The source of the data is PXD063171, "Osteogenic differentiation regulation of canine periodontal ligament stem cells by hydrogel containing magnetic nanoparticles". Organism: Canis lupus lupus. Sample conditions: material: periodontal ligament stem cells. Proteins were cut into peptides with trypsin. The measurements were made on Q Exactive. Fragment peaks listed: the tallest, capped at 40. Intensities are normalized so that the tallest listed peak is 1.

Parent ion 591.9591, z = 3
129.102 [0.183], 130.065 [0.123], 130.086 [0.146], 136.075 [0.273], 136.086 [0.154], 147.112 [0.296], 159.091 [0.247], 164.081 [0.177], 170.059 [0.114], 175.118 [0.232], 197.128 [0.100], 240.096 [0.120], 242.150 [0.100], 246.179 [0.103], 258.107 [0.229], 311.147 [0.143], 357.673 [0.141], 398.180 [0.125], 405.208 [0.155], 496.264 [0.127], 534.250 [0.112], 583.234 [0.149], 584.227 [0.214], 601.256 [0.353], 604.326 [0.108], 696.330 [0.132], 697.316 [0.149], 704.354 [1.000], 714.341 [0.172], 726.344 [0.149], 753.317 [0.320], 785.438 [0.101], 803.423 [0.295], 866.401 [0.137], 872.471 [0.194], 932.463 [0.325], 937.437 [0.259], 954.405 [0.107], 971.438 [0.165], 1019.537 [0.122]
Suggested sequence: QQSQELQEVLGETER, 99%
Modified residues: none; Chemical formula: C72H120N22O30; Monoisotopic mass: 1772.8541 Da; Error: +0.8 ppm; Matched intensity: 49%; From protein: V-type proton ATPase subunit a (TCIRG1, A0A8C0S1E8); Location: 293-307; Species: Canis lupus; Neutral mass: 1772.855 Da
Ions assigned: y6 (704.35) | b5 (601.26) | y8 (932.46) | y7 (803.42) | y1 (175.12) | int(QE) (258.11) | b5-NH3 (584.23) | b6 (714.34) | b8 (971.44) | y3 (405.21) | b6-NH3 (697.32) | b6-H2O (696.33) | b2-NH3 (240.10) | y4 (534.25) | b8-NH3 (954.41) | int(LQ) (242.15)